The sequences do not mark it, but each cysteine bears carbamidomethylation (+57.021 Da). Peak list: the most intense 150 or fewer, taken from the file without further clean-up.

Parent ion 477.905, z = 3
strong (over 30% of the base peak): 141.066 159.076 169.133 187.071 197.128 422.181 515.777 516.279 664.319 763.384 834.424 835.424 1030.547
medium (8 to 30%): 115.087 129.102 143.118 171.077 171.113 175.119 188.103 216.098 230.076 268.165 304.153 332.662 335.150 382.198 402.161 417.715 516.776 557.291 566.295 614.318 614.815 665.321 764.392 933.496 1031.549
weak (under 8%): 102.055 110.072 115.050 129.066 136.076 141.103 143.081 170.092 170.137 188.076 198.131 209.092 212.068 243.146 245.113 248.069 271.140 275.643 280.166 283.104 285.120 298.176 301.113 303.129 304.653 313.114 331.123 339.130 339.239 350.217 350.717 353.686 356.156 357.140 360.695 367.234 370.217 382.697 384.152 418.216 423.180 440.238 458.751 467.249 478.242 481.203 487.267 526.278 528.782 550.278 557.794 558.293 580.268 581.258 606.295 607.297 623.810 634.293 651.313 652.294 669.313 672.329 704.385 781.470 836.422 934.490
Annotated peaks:
  175.119 y1 +R
  335.150 y2 +C
  422.181 y3 +S
  664.319 y4 +K(+114.04)
  332.662 y4++
  763.384 y5 +V
  382.198 y5++
  834.424 y6 +A
  417.715 y6++
  933.496 y7 +V
  467.249 y7++
  1030.547 y8 +P
  515.777 y8++
  566.295 y9++ +T
  187.071 b2 +AD
  301.113 b3 +N
  402.161 b4 +T
  557.291 y9-H2O++
  614.318 y10-H2O++
  283.104 b3-H2O
  384.152 b4-H2O
  481.203 b5-H2O
  580.268 b6-H2O
  581.258 b6-NH3
  651.313 b7-H2O
  652.294 b7-NH3
  159.076 a2
  143.118 internal VA-CO
  169.133 internal PV-CO
  171.113 internal VA
  188.103 internal NT-CO
  197.128 internal PV
  216.098 internal NT
  230.076 internal DN
  248.069 internal SC
  268.165 internal PVA
  280.166 internal TPV-H2O
  298.176 internal TPV
  313.114 internal DNT-H2O
  331.123 internal DNT
  367.234 internal PVAV
  170.137 internal PV-CO M+1
  188.076 b2 M+1
  198.131 internal PV M+1
  382.697 y5++ M+1
  418.216 y6++ M+1
  516.279 y8++ M+1
  516.776 y8++ M+2
  557.794 y9-H2O++ M+1
  558.293 y9-H2O++ M+2
  614.815 y10-H2O++ M+1
  665.321 y4 M+1
  764.392 y5 M+1
  835.424 y6 M+1
  836.422 y6 M+2
  1031.549 y8 M+1
Assignment: ADNTPVAVK(+114.04)SCR, probability 99%
Modified residues: a diglycine remnant of ubiquitin on K9
Elemental formula: C57H98N20O21S
Intensity explained: 81%
Cleavages seen: 10 of 11
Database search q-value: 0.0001
Source protein: Tyrosine-protein kinase Fes/Fps (Fes, P16879)
Position in protein: 582-593
Measured neutral mass: 1430.693 Da
Order taken from the database: A1-D2

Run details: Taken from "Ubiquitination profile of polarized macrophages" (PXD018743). The sample material stems from Mus musculus. Sample conditions: material: macrophages; treatment: vehicle (PBS); extract: K-ε-GG ubiquitin remnant peptide enrichment. The peptides come from proteins digested with trypsin. Peptides were fragmented with HCD and the spectra were recorded on Q Exactive.